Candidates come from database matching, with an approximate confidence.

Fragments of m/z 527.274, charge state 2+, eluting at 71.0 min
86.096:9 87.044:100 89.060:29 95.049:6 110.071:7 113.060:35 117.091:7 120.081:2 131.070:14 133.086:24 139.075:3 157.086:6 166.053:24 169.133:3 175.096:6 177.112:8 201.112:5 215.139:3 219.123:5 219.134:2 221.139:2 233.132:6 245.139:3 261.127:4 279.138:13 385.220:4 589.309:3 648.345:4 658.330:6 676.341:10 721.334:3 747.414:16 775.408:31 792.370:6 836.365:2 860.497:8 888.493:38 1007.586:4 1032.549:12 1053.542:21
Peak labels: 166.053 = y1; 279.138 = y2; 385.220 = b3; 589.309 = b5; 676.341 = b6; 775.408 = b7; 888.493 = b8; 215.139 = y2-CH4SO; 261.127 = y2-H2O; 658.330 = b6-H2O; 648.345 = a6; 747.414 = a7; 860.497 = a8; 1053.542 = prec; 86.096 = L/I immonium; 120.081 = F immonium
Putative peptide: RLDGFSVLM[Oxidation]
Reliability: 0.99
Modified residues: oxidation on M9
Theoretical neutral mass: 1052.5325 Da
Intensity explained: 39%
Bond coverage: 5 of 8
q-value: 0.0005
Species: Homo sapiens
Precursor neutral mass: 1052.533 Da

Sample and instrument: Source species: Homo sapiens. Experimental condition: run type: fraction series; strain: SK-N-MC expressing HLA-A*02:01; material: cells; health: Ewing sarcoma; treatment: untreated; extract: HLA class I peptides (bb7.2 immunoprecipitation); fraction: 2. Proteolytic digestion was not part of the sample preparation. Measured on Orbitrap Fusion.